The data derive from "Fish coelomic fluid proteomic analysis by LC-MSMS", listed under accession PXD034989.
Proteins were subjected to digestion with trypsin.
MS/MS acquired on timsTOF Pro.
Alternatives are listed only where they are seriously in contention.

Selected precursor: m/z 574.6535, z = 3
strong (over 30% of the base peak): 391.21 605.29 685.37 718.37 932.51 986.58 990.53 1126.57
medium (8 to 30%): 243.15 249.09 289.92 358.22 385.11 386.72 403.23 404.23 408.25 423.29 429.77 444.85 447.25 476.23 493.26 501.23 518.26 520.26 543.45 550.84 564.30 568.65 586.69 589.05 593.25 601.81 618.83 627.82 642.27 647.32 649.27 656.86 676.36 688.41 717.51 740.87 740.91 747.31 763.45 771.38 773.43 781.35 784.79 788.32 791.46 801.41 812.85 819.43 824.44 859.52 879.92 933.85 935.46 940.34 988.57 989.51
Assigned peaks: 403.23 -> y3 | 518.26 -> y4 | 605.29 -> y5 | 718.37 -> y6 | 819.43 -> y7 | 932.51 -> y8 | 989.51 -> y9 | 1126.57 -> y10 | 627.82 -> y11 2+ | 740.91 -> y13 2+ | 501.23 -> y4-NH3 | 801.41 -> y7-H2O | 618.83 -> y11-H2O 2+ | 358.22 -> b6-H2O 2+ | 773.43 -> b7-NH3 | 386.72 -> b7-H2O 2+ | 986.58 -> b9-H2O | 550.84 -> b10-NH3 2+ | 568.65 -> p-H2O 3+
Best candidate: QLILQHGLTLSDLDR 99%
Monoisotopic mass: 1720.9472 Da | Error: -4.9 ppm | Intensity explained: 43% | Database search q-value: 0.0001 | Order not shown by the fragments: Q1-L2, L13-R15